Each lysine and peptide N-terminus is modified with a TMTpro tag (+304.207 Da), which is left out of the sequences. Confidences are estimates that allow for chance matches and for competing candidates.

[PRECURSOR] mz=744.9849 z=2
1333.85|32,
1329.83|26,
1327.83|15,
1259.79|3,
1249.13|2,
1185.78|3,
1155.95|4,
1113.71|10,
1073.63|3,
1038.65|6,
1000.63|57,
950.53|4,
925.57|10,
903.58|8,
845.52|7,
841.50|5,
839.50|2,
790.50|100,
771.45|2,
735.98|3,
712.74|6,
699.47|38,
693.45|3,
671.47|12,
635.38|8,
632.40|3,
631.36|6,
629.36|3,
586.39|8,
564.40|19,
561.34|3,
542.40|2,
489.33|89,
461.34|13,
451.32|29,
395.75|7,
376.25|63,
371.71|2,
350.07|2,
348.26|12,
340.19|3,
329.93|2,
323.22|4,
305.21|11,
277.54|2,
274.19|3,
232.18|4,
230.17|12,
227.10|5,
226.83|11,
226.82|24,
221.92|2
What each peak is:
  451.32 y1 +K
  564.40 y2 +L
  693.45 y3 +E
  790.50 y4 +P
  395.75 y4(2+)
  903.58 y5 +L
  1000.63 y6 +P
  1113.71 y7 +L
  376.25 b1 +A
  489.33 b2 +L
  586.39 b3 +P
  699.47 b4 +L
  925.57 b6 +PE
  1038.65 b7 +L
  348.26 a1
  461.34 a2
  671.47 a4
  735.98 precursor-18(2+)
  227.10 internal-PE
  340.19 internal-LPE
  305.21 intact tag
Peptide: ALPLPELK (prob. 0.99)
Molecular formula: C58[13C]14H123N11[15N]4O17
Precursor error: -1.3 ppm
Order taken from the database: none

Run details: The peptides come from proteins digested with trypsin. The instrument was Orbitrap Fusion Lumos.